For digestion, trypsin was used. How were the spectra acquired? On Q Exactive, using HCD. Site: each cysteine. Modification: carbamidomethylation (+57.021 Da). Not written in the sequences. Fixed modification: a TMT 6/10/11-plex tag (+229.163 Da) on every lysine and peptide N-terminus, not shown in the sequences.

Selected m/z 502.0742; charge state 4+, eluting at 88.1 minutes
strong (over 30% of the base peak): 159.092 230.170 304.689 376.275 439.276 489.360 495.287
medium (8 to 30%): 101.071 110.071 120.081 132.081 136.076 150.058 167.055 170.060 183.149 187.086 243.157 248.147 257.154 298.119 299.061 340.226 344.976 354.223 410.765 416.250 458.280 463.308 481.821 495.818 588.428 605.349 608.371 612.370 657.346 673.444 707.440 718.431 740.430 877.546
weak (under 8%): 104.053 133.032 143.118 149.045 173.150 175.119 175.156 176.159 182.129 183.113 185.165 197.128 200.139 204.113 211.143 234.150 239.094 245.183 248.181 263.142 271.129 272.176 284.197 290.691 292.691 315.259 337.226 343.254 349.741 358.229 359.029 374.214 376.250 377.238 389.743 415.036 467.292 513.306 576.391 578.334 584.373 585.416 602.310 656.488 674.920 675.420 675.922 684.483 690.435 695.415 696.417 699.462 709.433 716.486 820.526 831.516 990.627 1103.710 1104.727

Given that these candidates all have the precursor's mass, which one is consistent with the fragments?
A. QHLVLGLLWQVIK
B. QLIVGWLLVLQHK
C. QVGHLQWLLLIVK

A
How many b and y ions does each candidate match? 21 for A, 2 for B and 4 for C.

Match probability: 0.99
What each peak is:
101.071  imm(Q)
110.071  imm(H)
159.092  imm(W)
230.170  intact tag
245.183  y2^2
248.147  b2^2
284.197  int. LGL
304.689  b3^2
354.223  b4^2
358.229  b1
376.275  y1
410.765  b5^2
439.276  b6^2
467.292  a2
489.360  y2
495.287  b2
495.818  b7^2
588.428  y3
608.371  b3
699.462  y10^2
707.440  b4
709.433  b10^2
716.486  y4
820.526  b5
877.546  b6
990.627  b7
1103.710  b8